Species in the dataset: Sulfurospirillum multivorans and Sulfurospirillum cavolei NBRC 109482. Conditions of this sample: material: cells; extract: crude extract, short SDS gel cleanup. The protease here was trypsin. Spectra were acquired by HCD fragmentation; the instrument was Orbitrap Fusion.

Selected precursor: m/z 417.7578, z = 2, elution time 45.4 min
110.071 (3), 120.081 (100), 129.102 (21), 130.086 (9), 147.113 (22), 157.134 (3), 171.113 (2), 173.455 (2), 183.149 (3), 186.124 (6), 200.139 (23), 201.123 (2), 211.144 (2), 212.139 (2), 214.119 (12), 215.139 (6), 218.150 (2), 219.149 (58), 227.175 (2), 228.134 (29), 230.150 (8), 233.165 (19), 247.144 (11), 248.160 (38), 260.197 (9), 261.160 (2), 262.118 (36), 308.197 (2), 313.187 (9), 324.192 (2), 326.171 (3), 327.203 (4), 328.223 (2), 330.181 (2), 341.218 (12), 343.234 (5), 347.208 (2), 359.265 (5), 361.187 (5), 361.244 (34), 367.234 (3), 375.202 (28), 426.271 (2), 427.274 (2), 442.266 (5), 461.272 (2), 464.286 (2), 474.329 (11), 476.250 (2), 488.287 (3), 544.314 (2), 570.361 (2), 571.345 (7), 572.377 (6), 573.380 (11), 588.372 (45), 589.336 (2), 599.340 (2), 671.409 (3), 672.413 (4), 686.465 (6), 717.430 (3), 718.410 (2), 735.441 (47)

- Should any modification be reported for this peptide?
  Modifications to report: none.

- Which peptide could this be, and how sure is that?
  VFNILTK - 99%

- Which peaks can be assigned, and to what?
  Imm-F 120.081
y1-H2O 129.102
y1-NH3 130.086
y1 147.113
int NI-CO 200.139
int LT 215.139
a2 219.149
int IL 227.175
int NI 228.134
y2-H2O 230.150
b2 247.144
y2 248.160
int FN 262.118
int ILT 328.223
int NIL 341.218
y3-H2O 343.234
b3 361.187
y3 361.244
int FNI 375.202
int NILT 442.266
y4 474.329
int FNIL 488.287
y5-H2O 570.361
y5-NH3 571.345
y5 588.372
y6-H2O 717.430
y6-NH3 718.410
y6 735.441